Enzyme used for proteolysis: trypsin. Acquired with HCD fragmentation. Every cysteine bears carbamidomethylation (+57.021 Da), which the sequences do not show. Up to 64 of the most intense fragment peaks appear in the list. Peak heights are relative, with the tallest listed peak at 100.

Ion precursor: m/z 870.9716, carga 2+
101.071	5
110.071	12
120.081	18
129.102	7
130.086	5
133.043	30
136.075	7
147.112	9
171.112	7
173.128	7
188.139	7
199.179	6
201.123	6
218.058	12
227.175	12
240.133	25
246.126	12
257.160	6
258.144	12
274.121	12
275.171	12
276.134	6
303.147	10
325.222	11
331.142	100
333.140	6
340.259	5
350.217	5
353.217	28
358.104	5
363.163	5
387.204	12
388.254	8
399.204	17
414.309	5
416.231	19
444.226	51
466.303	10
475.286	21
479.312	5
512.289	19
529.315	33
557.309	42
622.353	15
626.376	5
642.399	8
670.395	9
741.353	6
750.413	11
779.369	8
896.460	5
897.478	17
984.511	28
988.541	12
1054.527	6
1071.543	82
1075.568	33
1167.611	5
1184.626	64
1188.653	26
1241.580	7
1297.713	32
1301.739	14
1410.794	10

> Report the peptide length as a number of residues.
A total of 15 residues.

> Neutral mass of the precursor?
1739.929 Da, from (m/z − 1.00728) × 2.

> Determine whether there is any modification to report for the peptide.
No, none to report.

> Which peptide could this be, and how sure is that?
LGCLLLSSFQFSIQK
ID confidence: 99%

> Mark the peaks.
147.112: y1 +K
275.171: y2 +Q
388.254: y3 +I
475.286: y4 +S
622.353: y5 +F
750.413: y6 +Q
897.478: y7 +F
984.511: y8 +S
1071.543: y9 +S
1184.626: y10 +L
1297.713: y11 +L
1410.794: y12 +L
171.112: b2 +LG
331.142: b3 +C
444.226: b4 +L
557.309: b5 +L
670.395: b6 +L
129.102: y1-H2O
130.086: y1-NH3
257.160: y2-H2O
258.144: y2-NH3
1167.611: y10-NH3
303.147: a3
416.231: a4
529.315: a5
642.399: a6
173.128: internal LS-CO
199.179: internal LL-CO
201.123: internal LS
218.058: internal GC
227.175: internal LL
246.126: internal CL-CO
274.121: internal CL
276.134: internal FQ
340.259: internal LLL
363.163: internal SFQ
387.204: internal CLL
101.071: imm Q
120.081: imm F
133.043: imm C(cam)

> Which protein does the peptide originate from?
Kinetochore-associated protein DSN1 homolog (DSN1, Q9H410), residues 134 to 148.

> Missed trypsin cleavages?
There are none.